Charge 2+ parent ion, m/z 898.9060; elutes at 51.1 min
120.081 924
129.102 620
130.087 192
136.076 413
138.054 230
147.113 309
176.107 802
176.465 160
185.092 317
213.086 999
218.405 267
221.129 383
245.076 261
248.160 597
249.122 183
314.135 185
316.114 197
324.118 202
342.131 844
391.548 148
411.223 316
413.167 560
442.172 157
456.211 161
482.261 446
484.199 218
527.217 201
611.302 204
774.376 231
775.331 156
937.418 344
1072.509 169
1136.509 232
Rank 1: FTPDEAAQYYEAYTK (0.99)
Modified residues: none | Elemental formula: C83H113N17O28 | Share of listed intensity explained: 77% | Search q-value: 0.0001 | Termini: one end was not made by the enzyme | Residues whose order the peaks leave open: F1-T2, P3-A6, A7-Q8
Assignments: 120.081 (imm(F)), 129.102 (y(1)-18), 130.087 (y(1)-17), 136.076 (imm(Y)), 147.113 (y(1)), 185.092 (int. PD-28), 213.086 (int. PD), 221.129 (a(2)), 245.076 (int. DE), 248.160 (y(2)), 249.122 (b(2)), 314.135 (int. TPD), 316.114 (int. DEA), 324.118 (int. PDE-18), 342.131 (int. PDE), 411.223 (y(3)), 413.167 (int. PDEA), 482.261 (y(4)), 527.217 (int. YYEA), 611.302 (y(5)), 937.418 (y(7)), 1136.509 (y(9))

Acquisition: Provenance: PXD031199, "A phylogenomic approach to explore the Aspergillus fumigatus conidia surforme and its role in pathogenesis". Sample conditions: material: conidial surface peptides (trypsin shaving); medium: potato dextrose agar. The digestion used trypsin. Tandem mass spectra were obtained on Q Exactive HF.